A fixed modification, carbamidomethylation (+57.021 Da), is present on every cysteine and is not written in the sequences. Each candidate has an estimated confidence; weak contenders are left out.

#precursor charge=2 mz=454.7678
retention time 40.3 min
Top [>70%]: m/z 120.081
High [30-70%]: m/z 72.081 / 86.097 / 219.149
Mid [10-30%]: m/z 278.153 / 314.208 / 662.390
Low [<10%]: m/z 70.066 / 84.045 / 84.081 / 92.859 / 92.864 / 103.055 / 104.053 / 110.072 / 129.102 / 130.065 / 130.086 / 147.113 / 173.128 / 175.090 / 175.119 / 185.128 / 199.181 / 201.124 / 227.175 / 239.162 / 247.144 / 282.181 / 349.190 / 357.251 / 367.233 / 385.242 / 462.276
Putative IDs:
- FVSLLAMK - very strong
Monoisotopic mass: 907.5201 Da; Explained intensity: 94%; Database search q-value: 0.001; Observed mass: 907.521 Da; Residues whose order the peaks leave open: F1-V2, S3-L4
Peaks accounted for: immonium V at 72.081 | immonium K-NH3 at 84.081 | immonium L/I at 86.097 | immonium M at 104.053 | immonium F at 120.081 | y1-H2O at 129.102 | y1-NH3 at 130.086 | y1 at 147.113 | int SL-CO at 173.128 | int LA at 185.128 | int LL-CO at 199.181 | int SL at 201.124 | a2 at 219.149 | int LL at 227.175 | b2 at 247.144 | y2 at 278.153 | int SLL at 314.208 | y3 at 349.190 | int SLLA at 385.242 | y4 at 462.276 | y6 at 662.390

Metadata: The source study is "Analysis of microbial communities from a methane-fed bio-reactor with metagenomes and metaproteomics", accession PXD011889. Experimental condition: organism: bioreactor microbial community (Methylocystis, Pseudoxanthomonas, Meiothermus); treatment: methane with selenate as electron acceptor. Digestion protease: trypsin. The fragmentation method was HCD, and the measurements were made on Q Exactive Plus.